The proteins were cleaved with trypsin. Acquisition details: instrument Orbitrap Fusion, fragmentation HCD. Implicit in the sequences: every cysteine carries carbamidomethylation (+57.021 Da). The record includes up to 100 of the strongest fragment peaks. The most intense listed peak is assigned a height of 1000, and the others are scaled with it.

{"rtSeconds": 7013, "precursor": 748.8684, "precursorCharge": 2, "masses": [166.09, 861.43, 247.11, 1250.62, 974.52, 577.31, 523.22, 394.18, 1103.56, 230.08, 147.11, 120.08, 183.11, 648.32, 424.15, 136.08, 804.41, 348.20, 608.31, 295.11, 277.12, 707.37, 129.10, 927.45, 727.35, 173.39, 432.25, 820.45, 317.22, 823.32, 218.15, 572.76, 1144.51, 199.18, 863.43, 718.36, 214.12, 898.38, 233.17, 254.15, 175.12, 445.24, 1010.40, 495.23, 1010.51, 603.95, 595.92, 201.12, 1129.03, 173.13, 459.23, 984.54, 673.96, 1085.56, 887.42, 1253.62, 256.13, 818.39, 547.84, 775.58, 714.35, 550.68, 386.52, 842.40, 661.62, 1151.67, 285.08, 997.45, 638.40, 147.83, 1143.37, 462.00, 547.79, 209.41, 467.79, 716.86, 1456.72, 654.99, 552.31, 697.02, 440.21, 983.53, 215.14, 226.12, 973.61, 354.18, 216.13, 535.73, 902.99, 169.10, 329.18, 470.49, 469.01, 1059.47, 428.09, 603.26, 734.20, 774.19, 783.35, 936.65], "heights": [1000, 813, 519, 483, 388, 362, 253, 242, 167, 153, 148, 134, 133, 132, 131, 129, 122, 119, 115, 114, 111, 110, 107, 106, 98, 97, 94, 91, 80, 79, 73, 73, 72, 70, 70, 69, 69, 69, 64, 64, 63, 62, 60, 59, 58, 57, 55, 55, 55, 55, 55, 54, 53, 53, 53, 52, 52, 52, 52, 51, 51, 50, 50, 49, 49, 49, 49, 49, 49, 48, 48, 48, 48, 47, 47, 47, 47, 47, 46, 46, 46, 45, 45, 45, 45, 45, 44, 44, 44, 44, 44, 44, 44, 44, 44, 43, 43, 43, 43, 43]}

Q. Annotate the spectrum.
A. 861.43 is y9; 247.11 is b2; 1250.62 is y12; 974.52 is y10; 523.22 is b4; 394.18 is b3; 1103.56 is y11; 147.11 is y1; 120.08 is imm F; 183.11 is b2-CH4SO; 648.32 is y6; 424.15 is int(M(+15.99)FE); 804.41 is y8; 129.10 is y1-H2O; 432.25 is y4; 317.22 is y3; 218.15 is y2; 214.12 is int(GGV); 495.23 is a4; 201.12 is y2-NH3; 459.23 is b4-CH4SO; 1085.56 is y11-H2O; 716.86 is precursor-CH4SO^2

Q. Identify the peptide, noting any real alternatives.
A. VM(+15.99)FEIGGVSEDVAK, 0.99

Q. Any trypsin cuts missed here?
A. None.

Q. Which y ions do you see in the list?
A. y1, y2, y3, y4, y6, y8, y9, y10, y11 and y12.